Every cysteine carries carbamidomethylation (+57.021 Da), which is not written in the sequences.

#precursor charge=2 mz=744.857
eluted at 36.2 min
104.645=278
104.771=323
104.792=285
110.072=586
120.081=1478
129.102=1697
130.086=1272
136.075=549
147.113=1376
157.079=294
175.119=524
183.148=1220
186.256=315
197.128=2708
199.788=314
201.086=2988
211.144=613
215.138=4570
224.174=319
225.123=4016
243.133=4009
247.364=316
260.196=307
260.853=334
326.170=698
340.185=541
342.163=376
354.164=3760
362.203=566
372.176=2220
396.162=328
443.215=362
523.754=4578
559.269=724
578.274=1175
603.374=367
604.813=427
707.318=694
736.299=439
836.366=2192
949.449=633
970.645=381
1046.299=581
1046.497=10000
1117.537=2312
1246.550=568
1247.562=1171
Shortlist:
* ELEAPLEESESQK	near certain
Modified residues: none; Calculated monoisotopic mass: 1487.6991 Da; Matched intensity: 78%; Backbone bonds with an ion: 9 of 12; Residues whose order the peaks leave open: E1-L2, S9-E10, S11-Q12
Ions assigned:
- y9+, 1046.50
- y9++, 523.75
- a2+, 215.14
- b2-H2O+, 225.12
- b2+, 243.13
- y6++, 354.16
- internal EA, 201.09
- y10+, 1117.54
- b3+, 372.18
- y7+, 836.37
- y1-H2O+, 129.10
- y1+, 147.11
- y1-NH3+, 130.09
- internal PL-CO, 183.15
- y5+, 578.27
- y10++, 559.27
- y6+, 707.32
- y8+, 949.45
- internal PL, 211.14
- y3+, 362.20
- internal PLE, 340.19
- b4+, 443.22

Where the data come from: The biological source of the sample is Homo sapiens. Experimental condition: strain: K562; treatment: none (nuclear proteome); extract: nuclear extract, FASP digest; method: label-free, SAX fractionation; fraction: SAX pH 4. MS2 fragmentation method: HCD.